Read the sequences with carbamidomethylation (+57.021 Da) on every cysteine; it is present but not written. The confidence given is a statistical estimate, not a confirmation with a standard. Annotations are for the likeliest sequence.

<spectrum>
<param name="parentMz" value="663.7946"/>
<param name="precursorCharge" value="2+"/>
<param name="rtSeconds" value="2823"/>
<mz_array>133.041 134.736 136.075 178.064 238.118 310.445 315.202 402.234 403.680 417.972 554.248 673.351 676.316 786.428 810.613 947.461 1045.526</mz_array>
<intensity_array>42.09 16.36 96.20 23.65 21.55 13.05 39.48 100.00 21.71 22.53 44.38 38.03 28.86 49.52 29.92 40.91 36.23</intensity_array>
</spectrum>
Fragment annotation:
mz,ion
136.075,imm(Y)
315.202,y3
402.234,y4
673.351,y7
786.428,y8
Top hit: YGCCLDGVSPAK (fairly high, 90%)
Formula: C55H87N15O19S2; Protein: Papilin (Ppn, Q868Z9); Organism: Drosophila melanogaster; Observed mass: 1325.575 Da; Residues whose order the peaks leave open: Y1-C4, D6-V8, P10-K12

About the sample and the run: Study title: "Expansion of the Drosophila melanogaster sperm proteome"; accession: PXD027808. The origin of the sample is Drosophila melanogaster. The sample: strain: w1118; material: sperm from seminal vesicles; time: 7 days old; medium: cornmeal medium. Protein digestion was performed with trypsin. The experiment used Q Exactive as its mass spectrometer.